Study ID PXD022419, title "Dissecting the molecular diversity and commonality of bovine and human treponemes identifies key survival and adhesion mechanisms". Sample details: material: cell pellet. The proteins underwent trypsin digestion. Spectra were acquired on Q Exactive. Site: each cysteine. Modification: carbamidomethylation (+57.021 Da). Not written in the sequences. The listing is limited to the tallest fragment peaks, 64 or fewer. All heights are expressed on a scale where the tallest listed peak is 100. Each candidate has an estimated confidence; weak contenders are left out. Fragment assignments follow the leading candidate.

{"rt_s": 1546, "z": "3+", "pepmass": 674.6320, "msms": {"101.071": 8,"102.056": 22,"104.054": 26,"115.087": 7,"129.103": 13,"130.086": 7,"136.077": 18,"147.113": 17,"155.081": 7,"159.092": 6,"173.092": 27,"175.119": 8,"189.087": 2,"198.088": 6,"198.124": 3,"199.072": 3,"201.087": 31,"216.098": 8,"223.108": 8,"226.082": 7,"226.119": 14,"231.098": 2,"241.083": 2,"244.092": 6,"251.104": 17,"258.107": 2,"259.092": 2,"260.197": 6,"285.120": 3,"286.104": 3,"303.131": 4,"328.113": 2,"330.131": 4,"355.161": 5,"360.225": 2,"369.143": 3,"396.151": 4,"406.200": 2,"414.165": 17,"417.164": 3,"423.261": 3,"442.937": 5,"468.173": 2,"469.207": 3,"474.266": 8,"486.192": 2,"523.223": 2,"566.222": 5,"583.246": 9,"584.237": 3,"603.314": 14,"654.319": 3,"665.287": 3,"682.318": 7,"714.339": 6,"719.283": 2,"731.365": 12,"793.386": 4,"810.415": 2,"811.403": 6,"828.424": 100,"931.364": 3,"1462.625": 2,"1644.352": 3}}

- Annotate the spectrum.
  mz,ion
147.113,y(1) +K
360.225,y(3) +NV
474.266,y(4) +N
603.314,y(5) +E
731.365,y(6) +Q
828.424,y(7) +P
201.087,b(2) +AE
330.131,b(3) +E
417.164,b(4) +S
719.283,b(7) +SQS
129.103,y(1)-H2O
130.086,y(1)-NH3
714.339,y(6)-NH3
810.415,y(7)-H2O
811.403,y(7)-NH3
406.200,y(7)-NH3++
931.364,b(9)-H2O
173.092,a(2)
189.087,internal ST
198.088,internal SQ-H2O
198.124,internal PQ-CO
216.098,internal SQ
226.082,internal EN-H2O
226.119,internal PQ
231.098,internal TE
241.083,internal EE-H2O
244.092,internal EN
258.107,internal QE
259.092,internal EE
285.120,internal SSQ-H2O
303.131,internal SSQ
355.161,internal PQE
469.207,internal PQEN
583.246,internal PQENN
682.318,internal PQENNV
101.071,Imm-Q
102.056,Imm-E
104.054,Imm-M

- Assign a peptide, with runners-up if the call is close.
  AEESSQSTENMPQENNVK (very high, 99%)

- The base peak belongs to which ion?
  m/z 828.424, ion y(7), the last 7 residues (PQENNVK), charge 1+.